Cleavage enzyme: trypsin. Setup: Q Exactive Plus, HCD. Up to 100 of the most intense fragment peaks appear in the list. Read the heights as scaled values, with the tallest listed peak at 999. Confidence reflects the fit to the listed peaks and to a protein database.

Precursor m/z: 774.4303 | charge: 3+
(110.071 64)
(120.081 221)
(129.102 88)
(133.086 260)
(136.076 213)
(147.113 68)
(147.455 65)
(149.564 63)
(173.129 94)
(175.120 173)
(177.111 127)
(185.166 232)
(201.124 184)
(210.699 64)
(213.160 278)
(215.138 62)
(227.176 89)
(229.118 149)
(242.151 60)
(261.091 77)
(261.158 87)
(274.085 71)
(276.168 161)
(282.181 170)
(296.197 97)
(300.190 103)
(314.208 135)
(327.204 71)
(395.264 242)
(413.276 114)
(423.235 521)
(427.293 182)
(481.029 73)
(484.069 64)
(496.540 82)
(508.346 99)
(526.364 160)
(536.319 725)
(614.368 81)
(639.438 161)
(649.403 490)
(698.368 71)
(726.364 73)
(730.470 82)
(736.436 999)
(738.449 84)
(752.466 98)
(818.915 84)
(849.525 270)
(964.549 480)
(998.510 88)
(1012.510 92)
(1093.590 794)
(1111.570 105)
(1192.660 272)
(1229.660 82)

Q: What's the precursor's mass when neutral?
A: A neutral mass of 2320.269 Da follows from (m/z − 1.00728) × 3.

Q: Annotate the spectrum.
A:
ion	m/z
y1	175.120
y2	276.168
y3	423.235
y4	536.319
y5	649.403
y6	736.436
y7	849.525
y8	964.549
y9	1093.590
y10	1192.660
b2	213.160
b3	300.190
b4	413.276
b5	526.364
b6	639.438
b3-H2O	282.181
b4-H2O	395.264
b5-H2O	508.346
b7-H2O	752.466
a2	185.166
int LS-CO	173.129
int LS	201.124
int IL	227.176
int EV	229.118
int ME	261.091
int IF	261.158
int LSI-H2O	296.197
int LSI	314.208
int LSIL	427.293
Imm-F	120.081

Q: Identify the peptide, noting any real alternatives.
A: VLSILLMETEVEDLSLIFTR
Certainty: 99%

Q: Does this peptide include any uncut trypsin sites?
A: Missed cleavages: none.

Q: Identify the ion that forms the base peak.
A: The signal at m/z 736.436 is annotated y6: the last 6 residues (SLIFTR), charge 1+.

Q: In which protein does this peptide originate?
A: Nucleolar MIF4G domain-containing protein 1 (NOM1, Q5C9Z4), residues 784 to 803.

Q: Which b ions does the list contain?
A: b2, b3, b4, b5 and b6.